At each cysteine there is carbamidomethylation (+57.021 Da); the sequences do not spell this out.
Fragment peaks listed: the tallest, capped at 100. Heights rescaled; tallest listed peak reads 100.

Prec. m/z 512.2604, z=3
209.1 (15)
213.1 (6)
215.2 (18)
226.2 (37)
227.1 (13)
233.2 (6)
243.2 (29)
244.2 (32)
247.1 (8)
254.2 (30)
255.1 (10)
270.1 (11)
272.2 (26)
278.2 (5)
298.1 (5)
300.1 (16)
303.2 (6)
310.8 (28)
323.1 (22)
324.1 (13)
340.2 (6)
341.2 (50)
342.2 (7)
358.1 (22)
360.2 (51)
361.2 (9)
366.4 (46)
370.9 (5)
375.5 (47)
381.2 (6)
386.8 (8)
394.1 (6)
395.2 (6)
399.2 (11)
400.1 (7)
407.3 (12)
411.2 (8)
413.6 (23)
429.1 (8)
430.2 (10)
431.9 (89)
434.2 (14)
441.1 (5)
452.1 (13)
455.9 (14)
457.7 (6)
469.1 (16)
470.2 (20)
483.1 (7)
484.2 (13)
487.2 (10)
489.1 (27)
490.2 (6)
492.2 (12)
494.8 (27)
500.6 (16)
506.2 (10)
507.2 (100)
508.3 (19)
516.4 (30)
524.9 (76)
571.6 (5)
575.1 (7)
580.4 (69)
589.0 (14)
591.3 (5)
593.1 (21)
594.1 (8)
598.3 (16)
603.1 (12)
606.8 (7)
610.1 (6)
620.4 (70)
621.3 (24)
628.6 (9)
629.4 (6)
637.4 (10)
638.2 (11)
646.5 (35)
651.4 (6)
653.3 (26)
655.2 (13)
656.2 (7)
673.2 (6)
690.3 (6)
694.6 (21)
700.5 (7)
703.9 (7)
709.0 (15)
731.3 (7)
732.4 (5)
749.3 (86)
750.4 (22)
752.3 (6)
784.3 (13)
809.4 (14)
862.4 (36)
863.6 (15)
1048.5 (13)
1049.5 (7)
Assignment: ENDQWLEIFGKR, probability 99%
Modifications: none | Formula: C69H103N19O21 | Calculated monoisotopic mass: 1533.7576 Da | Mass error: +1.2 ppm | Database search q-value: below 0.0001 | Organism: Bacillus subtilis | Observed mass: 1533.759 Da | Residues the ladder does not order: E1-N2, K11-R12
Explained peaks:
mz,ion
507.2,y4
431.9,y7^2
749.3,y6
524.9,y8^2
620.4,y5
360.2,y3
375.5,y6^2
862.4,y7
646.5,y10^2
244.2,b2 or b4^2
254.2,y4^2
310.8,y5^2
621.3,y5 isotope
750.4,y6 isotope
508.3,y4 isotope
469.1,b4-H2O
863.6,y7 isotope
589.0,y9^2
655.2,b5-H2O
1048.5,y8
487.2,b4
361.2,y3 isotope
731.3,y6-H2O
1049.5,y8 isotope
673.2,b5
303.2,y2

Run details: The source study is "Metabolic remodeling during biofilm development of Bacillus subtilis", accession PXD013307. Taxon: Bacillus subtilis subsp. subtilis NCIB 3610 = ATCC 6051 = DSM 10. Conditions of this sample: strain: NCIB 3610; material: pellicle biofilm cells; time: 28 h. Protease for the digest: trypsin. Ion dissociation was performed by HCD. Fragment m/z values are accurate only to about 0.5.